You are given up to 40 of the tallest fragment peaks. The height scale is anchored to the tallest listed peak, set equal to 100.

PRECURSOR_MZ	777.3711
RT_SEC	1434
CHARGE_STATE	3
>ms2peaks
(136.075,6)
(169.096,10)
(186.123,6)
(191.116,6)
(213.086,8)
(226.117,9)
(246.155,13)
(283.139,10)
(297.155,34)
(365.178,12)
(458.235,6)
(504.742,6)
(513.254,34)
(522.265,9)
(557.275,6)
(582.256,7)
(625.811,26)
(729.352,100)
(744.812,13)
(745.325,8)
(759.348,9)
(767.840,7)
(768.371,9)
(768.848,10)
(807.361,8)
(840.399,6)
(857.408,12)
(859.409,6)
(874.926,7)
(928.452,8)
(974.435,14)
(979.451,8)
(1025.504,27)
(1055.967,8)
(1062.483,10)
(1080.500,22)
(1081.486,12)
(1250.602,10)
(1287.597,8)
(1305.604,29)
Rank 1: GGAPDPSPGATATPGAPAQPSSPDAR
Assignment confidence: 90%
Lower-ranked matches: none
Mods: none; Chemical formula: C97H152N30O37; Mass error: -0.9 ppm; Share of listed intensity explained: 77%; Measured neutral mass: 2329.091 Da; Residues the ladder does not order: G1-P4, D5-S7, P8-A10, T11-A12, P14-A16, P20-S22, P23-D24, A25-R26
Fragment matches:
* 246.155 = y2
* 458.235 = y4
* 729.352 = y7
* 365.178 = y7²⁺
* 857.408 = y8
* 928.452 = y9
* 1025.504 = y10
* 513.254 = y10²⁺
* 1250.602 = y13
* 625.811 = y13²⁺
* 874.926 = y19²⁺
* 283.139 = b4
* 582.256 = b7
* 807.361 = b10
* 979.451 = b12
* 1080.500 = b13
* 1305.604 = b16
* 504.742 = y10-NH3²⁺
* 1062.483 = b13-H2O
* 1287.597 = b16-H2O
* 169.096 = internal-AP
* 213.086 = internal-PD
* 226.117 = internal-QP
* 297.155 = internal-PAQ
* 522.265 = internal-PGAPAQ

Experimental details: Precursors were fragmented using HCD. These are synthetic peptides, not a digest.